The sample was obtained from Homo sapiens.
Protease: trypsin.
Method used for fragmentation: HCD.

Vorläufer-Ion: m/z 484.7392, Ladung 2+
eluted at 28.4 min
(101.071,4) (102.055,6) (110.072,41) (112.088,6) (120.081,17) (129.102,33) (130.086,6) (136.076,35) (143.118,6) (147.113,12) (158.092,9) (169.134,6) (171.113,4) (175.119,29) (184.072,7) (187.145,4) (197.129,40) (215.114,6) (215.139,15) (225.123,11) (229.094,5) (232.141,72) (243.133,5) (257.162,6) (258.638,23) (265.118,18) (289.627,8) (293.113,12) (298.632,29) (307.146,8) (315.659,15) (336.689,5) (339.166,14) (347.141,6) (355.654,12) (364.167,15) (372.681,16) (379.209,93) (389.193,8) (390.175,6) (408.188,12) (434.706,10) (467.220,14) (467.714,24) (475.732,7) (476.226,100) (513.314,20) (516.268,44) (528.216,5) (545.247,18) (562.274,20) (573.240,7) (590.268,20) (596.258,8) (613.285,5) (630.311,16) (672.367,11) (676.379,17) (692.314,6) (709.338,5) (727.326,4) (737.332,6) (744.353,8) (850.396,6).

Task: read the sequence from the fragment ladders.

Precursor record: m/z 484.7392 | charge 2+ | neutral mass 967.464 Da.

y series read C-terminus first; origin at water plus a proton (19.018):
y1 175.119: +156.101 = R
y2 232.141: +57.022 = G
y3 379.209: +147.068 = F
y4 516.268: +137.059 = H
y5 630.311: +114.043 = N
y6 744.353: +114.042 = N
Step from the last y ion to MH+: 224.12 = a stretch that the mass alone does not identify

From a start of one proton (1.007), the b ions read from the N-terminal end:
b ion 225.123: +224.116 = a stretch that the mass alone does not identify
b ion 339.166: +114.043 = N
b ion 590.268: +251.102 = tentatively H + N, order unknown
b ion 737.332: +147.064 = F
Mass difference, last b ion to MH+ minus H2O: 213.13 = tentatively G + R, or N + V, order unknown

Putting the steps together: [224.116]NNHFGR. This is not a full sequence.

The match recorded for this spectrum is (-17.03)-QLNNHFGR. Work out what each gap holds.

The gap of 224.116 is (-17.03)-QL, calculated 224.116.
Peptide mass: 967.462 Da (calculated).

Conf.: very high
Explained peaks:
- p-NH3++, 476.226
- y3, 379.209
- y2, 232.141
- y4, 516.268
- imm(H), 110.072
- a2, 197.129
- y1, 175.119
- y4++, 258.638
- b5, 590.268
- a5, 562.274
- imm(F), 120.081
- y5, 630.311
- y6++, 372.681
- y6-NH3++, 364.167
- y5++, 315.659
- b3, 339.166
- b2, 225.123
- y1-NH3, 158.092
- y5-NH3++, 307.146
- y6, 744.353
- p-H2O++, 475.732
- b5-NH3, 573.240
- imm(R-NH3), 112.088
- y2-NH3, 215.114
- b6, 737.332
- y5-NH3, 613.285
- int. NN, 229.094
- a6, 709.338
- y6-NH3, 727.326
- imm(Q), 101.071